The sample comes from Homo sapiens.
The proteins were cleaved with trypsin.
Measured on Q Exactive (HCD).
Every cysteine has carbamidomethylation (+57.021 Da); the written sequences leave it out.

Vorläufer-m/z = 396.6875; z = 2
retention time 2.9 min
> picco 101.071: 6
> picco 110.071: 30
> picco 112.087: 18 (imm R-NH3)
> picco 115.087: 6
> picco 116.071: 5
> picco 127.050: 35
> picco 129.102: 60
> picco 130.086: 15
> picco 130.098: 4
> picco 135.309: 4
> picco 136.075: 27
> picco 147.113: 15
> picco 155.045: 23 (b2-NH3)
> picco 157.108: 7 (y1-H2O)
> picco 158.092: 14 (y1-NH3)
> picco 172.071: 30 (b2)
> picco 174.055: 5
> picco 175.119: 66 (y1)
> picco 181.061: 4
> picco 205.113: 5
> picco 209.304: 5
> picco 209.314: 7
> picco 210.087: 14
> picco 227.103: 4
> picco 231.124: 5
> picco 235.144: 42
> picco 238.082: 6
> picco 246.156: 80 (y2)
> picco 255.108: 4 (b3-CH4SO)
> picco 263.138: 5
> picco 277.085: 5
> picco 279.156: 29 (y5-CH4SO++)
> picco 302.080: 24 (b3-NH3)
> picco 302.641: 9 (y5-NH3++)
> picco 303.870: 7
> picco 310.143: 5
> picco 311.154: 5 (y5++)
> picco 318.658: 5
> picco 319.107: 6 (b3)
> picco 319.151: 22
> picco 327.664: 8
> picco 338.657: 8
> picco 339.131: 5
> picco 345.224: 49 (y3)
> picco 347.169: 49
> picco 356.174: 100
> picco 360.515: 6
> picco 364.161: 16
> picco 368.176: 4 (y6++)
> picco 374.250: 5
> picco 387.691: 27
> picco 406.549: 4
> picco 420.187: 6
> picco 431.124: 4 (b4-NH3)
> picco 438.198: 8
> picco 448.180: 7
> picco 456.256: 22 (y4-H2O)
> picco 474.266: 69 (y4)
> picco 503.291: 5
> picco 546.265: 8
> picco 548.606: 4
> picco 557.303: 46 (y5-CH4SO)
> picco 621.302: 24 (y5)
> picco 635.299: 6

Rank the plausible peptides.
GNM[Oxidation]EVAR
Est. probability: 99%

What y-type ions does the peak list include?
y1, y2, y3, y4, y5 and y6.